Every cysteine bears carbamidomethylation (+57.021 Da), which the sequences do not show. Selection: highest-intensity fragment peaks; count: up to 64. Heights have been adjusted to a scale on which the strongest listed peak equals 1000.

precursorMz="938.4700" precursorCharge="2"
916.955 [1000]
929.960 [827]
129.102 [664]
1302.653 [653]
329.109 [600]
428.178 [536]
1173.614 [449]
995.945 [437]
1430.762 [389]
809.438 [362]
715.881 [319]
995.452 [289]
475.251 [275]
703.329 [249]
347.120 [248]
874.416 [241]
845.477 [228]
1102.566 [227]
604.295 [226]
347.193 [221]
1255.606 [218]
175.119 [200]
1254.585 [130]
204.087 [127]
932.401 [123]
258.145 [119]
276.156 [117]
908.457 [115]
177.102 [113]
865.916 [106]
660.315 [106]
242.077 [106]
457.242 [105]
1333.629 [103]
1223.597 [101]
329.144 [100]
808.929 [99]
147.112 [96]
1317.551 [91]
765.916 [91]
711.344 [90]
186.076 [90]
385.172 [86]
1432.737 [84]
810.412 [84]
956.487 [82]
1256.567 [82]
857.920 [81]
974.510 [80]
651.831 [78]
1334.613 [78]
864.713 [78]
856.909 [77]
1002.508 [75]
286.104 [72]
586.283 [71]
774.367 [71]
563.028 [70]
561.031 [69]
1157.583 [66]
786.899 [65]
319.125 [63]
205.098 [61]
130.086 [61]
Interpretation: (+43.01)-SESVKEAQEKLEQAEK - 0.99
Calculated mass: 1874.9222 Da
Error: +1.8 ppm
Backbone bonds with an ion: 13 of 15
Taxon: Homo sapiens
Neutral mass: 1874.925 Da
Matched peaks: 147.112 = y1 | 276.156 = y2 | 347.193 = y3 | 475.251 = y4 | 604.295 = y5 | 845.477 = y7 | 974.510 = y8 | 1102.566 = y9 | 1173.614 = y10 | 1302.653 = y11 | 651.831 = y11^2 | 1430.762 = y12 | 715.881 = y12^2 | 808.929 = y14^2 | 347.120 = b3 | 703.329 = b6 | 774.367 = b7 | 129.102 = y1-H2O | 130.086 = y1-NH3 | 258.145 = y2-H2O | 457.242 = y4-H2O | 586.283 = y5-H2O | 242.077 = b2-H2O | 329.109 = b3-H2O | 428.178 = b4-H2O | 1255.606 = b11-NH3 | 856.909 = b15-NH3^2 | 319.125 = a3 | 929.960 = p-NH3^2 | 329.144 = internal EAQ

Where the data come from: The sample was obtained from Homo sapiens. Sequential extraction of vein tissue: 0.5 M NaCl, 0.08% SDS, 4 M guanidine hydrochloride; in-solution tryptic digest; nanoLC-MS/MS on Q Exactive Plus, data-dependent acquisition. The sample: material: saphenous vein tissue; clinical group: varicose vein; extract: 4 M guanidine hydrochloride extract. Ions fragmented via HCD.